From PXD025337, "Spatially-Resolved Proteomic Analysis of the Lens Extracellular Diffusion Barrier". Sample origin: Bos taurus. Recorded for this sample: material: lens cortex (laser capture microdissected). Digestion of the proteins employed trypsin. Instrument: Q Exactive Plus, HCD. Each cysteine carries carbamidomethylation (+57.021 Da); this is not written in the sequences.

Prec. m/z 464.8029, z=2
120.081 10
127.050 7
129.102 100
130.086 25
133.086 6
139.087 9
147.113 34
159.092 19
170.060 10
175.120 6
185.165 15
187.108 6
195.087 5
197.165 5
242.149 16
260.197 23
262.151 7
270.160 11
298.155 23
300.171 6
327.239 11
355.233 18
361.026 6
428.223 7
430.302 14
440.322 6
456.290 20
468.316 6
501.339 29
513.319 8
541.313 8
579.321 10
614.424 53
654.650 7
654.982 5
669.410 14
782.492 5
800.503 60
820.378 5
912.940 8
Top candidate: KWLAGLLK (0.99)
PTMs: none; Calculated monoisotopic mass: 927.5906 Da; Share of listed intensity explained: 72%; Bonds covered: 6 of 7; Protein: Lengsin (LGSN, F1MZE0)
Ion assignments: y1-H2O 129.102, y1-NH3 130.086, y1 147.113, immonium W 159.092, int LAG 242.149, y2 260.197, b2-NH3 298.155, int WL 300.171, int LAGL 355.233, y4 430.302, prec-NH3 2+ 456.290, y5 501.339, y6 614.424, b6 669.410, b7 782.492, y7 800.503